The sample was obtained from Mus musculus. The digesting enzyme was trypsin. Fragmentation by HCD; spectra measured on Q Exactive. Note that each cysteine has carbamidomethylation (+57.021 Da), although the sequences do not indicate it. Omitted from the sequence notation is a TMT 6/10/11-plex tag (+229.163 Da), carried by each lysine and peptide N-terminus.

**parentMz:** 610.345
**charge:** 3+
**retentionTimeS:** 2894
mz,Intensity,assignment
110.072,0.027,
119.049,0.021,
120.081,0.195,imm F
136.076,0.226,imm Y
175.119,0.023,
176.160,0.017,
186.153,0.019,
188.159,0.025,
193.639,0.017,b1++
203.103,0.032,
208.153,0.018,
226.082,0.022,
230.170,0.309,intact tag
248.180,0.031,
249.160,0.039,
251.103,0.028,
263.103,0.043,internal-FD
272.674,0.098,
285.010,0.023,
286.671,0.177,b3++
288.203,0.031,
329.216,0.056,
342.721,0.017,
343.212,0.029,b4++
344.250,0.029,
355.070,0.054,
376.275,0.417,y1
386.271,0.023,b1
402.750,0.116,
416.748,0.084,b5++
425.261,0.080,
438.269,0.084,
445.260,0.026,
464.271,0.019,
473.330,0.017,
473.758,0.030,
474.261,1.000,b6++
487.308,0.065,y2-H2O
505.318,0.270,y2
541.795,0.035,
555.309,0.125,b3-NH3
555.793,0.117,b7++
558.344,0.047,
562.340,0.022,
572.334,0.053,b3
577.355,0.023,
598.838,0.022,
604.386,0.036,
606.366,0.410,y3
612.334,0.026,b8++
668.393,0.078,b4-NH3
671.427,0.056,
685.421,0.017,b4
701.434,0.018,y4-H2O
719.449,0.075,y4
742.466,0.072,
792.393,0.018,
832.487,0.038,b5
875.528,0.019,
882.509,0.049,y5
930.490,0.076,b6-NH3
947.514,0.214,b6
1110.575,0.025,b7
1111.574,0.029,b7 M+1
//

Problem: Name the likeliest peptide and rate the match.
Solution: RGELFDYLTEK [99%]
Probable co-eluting peptide: QSILAIQNEVEK [z=3] - 445.260 is b2; 558.344 is b3; 604.386 is y3; 671.427 is b4; 742.466 is b5